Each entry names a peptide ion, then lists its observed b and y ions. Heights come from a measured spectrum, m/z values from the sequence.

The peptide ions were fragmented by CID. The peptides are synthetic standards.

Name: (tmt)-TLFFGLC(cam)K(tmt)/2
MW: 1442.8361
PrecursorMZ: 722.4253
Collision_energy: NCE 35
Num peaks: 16
331.218 42 b1
376.276 29 y1
427.244 3 y5 2+
444.302 62 b2
536.306 53 y2
557.320 3 y7 2+
591.370 92 b3
649.390 20 y3
706.412 100 y4
738.439 37 b4
795.460 28 b5
853.480 100 y5
908.544 31 b6
1000.549 82 y6
1068.575 16 b7
1113.633 45 y7

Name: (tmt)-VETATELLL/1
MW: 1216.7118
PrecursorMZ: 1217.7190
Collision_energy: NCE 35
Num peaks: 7
458.281 6 b2
559.329 8 b3
630.366 13 b4
731.414 13 b5
860.456 72 b6
973.540 98 b7
1086.624 100 b8

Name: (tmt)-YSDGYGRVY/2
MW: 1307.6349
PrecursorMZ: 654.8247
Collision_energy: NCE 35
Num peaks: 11
393.234 5 b1
480.266 5 b2
494.272 1 y4
514.754 30 b7 2+
564.288 26 b8 2+
595.292 95 b3
714.357 100 y6
815.377 4 b5
829.384 4 y7
872.399 2 b6
916.416 7 y8

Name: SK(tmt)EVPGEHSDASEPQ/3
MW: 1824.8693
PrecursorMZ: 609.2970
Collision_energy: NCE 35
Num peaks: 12
244.129 34 y2
337.208 4 b4 2+
373.172 1 y3
574.340 12 b3
577.241 16 y11 2+
590.812 6 b9 2+
673.408 5 b4
683.844 5 b11 2+
727.360 10 b12 2+
791.881 100 b13 2+
840.407 3 b14 2+
1153.476 3 y11

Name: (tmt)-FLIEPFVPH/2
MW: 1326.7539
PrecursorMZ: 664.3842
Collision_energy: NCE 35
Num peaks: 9
253.130 34 y2
352.198 2 y3
377.239 1 b1
490.323 2 b2
596.319 9 y5
603.407 5 b3
732.449 25 b4
976.570 13 b6
1075.639 100 b7

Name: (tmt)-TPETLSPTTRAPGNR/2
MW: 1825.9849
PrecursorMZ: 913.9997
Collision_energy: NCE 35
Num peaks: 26
331.218 39 b1
443.236 48 y4
514.273 35 y5
557.313 48 b3
635.847 61 y12 2+
657.367 9 b10 2+
658.361 13 b4
670.374 9 y6
692.885 13 b11 2+
741.412 13 b12 2+
748.894 100 y14 2+
769.922 9 b13 2+
771.422 30 y7
826.944 70 b14 2+
858.477 48 b6
872.470 13 y8
969.522 13 y9
1056.554 17 y10
1157.625 9 b9
1169.639 9 y11
1270.686 35 y12
1313.726 35 b10
1384.763 39 b11
1496.782 26 y14
1538.838 4 b13
1652.880 39 b14

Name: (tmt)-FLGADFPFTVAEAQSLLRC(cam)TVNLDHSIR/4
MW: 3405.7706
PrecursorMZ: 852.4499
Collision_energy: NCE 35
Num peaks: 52
314.164 1 y5 2+
375.235 3 y3
377.239 4 b1
427.728 5 y7 2+
477.262 2 y8 2+
490.323 7 b2
512.294 28 y4
547.344 5 b3
604.656 10 y15 3+
607.801 2 y10 2+
618.381 7 b4
627.321 11 y5
628.335 4 y16 3+
671.350 3 y17 3+
685.852 11 y11 2+
695.029 5 y18 3+
728.051 7 y19 3+
733.408 46 b5
740.405 6 y6
742.394 10 y12 2+
761.734 7 y20 3+
810.757 7 y21 3+
842.452 15 y14 2+
880.477 90 b6
892.130 5 y23 3+
930.473 4 y24 3+
941.999 20 y16 2+
953.516 11 y8
954.152 6 y25 3+
977.529 3 b7
1006.521 52 y17 2+
1010.854 5 y27 3+
1011.522 8 b25 3+
1040.532 8 b26 3+
1042.039 100 y18 2+
1054.564 3 y9
1078.227 4 b27 3+
1091.573 40 y19 2+
1097.099 3 b18 2+
1124.598 10 b8
1142.097 39 y20 2+
1177.114 2 b19 2+
1214.595 2 y10
1215.632 20 y21 2+
1225.646 5 b9
1227.638 5 b20 2+
1264.158 26 y22 2+
1277.172 3 b21 2+
1324.714 5 b10
1395.751 2 b11
1448.249 2 b24 2+
1595.831 1 b13

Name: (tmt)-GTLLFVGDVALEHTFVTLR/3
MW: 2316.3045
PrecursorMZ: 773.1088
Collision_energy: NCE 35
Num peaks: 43
244.663 4 y4 2+
287.192 2 b1
288.203 4 y2
318.197 2 y5 2+
368.721 1 y6 2+
388.239 3 b2
389.251 14 y3
437.251 18 y7 2+
488.319 15 y4
501.323 16 b3
501.772 6 y8 2+
558.314 17 y9 2+
593.833 16 y10 2+
614.407 59 b4
635.388 44 y5
643.367 46 y11 2+
700.880 18 y12 2+
729.391 27 y13 2+
736.435 72 y6
761.476 77 b5
791.446 17 b13 2+
841.969 33 b14 2+
852.459 5 y15 2+
860.544 30 b6
873.494 95 y7
909.001 4 y16 2+
915.504 15 b15 2+
917.566 14 b7
965.038 16 b16 2+
965.543 22 y17 2+
1002.537 75 y8
1016.067 12 y18 2+
1032.593 100 b8
1072.104 9 b18 2+
1115.621 45 y9
1131.661 22 b9
1186.658 40 y10
1202.698 34 b10
1285.726 5 y11
1315.782 11 b11
1400.753 3 y12
1444.825 11 b12
1457.775 5 y13

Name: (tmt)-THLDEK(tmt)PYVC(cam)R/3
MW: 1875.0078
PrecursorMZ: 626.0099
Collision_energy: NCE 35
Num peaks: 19
331.218 3 b1
348.698 1 b4 2+
434.218 1 y3
468.277 3 b2
526.300 18 y6 2+
581.361 14 b3
590.821 100 y7 2+
591.848 33 b6 2+
597.281 7 y4
640.374 2 b7 2+
648.334 7 y8 2+
694.334 10 y5
696.388 41 b4
704.876 6 y9 2+
721.906 5 b8 2+
771.440 6 b9 2+
773.406 8 y10 2+
825.430 7 b5
851.455 11 b10 2+